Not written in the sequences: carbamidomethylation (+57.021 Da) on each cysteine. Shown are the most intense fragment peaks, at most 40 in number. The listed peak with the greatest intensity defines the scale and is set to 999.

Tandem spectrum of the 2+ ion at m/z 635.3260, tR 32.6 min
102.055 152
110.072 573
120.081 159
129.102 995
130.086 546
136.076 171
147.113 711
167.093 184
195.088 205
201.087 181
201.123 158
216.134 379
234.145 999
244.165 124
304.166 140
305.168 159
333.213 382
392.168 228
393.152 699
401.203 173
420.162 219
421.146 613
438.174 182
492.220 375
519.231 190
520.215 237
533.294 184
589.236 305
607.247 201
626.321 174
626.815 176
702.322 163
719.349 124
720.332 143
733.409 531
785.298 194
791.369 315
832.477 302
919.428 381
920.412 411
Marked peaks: 147.113 y1+, 234.145 y2+, 333.213 y3+, 533.294 y5+, 733.409 y7+, 832.477 y8+, 438.174 b4+, 129.102 y1-H2O+, 130.086 y1-NH3+, 216.134 y2-H2O+, 420.162 b4-H2O+, 421.146 b4-NH3+, 519.231 b5-H2O+, 520.215 b5-NH3+, 607.247 b6-NH3+, 719.349 b7-H2O+, 720.332 b7-NH3+, 791.369 b8-NH3+, 919.428 b9-H2O+, 920.412 b9-NH3+, 626.321 prec-H2O++, 626.815 prec-NH3++, 167.093 internal-GH-CO, 195.088 internal-GH, 201.087 internal-AE, 201.123 internal-SL, 401.203 internal-SLAE, 102.055 imm. E, 110.072 imm. H
Interpretation: QDGHVSLAEVSK
Est. probability: 0.99
Chemical formula: C53H88N16O20; Mass error: +1.1 ppm; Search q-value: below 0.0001; From protein: Calmin (Clmn, Q8C5W0); Protein positions: 463-474

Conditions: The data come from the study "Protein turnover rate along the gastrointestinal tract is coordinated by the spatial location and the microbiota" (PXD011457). The specimen is from Mus musculus. Cleaved with trypsin. Fragmentation used: HCD.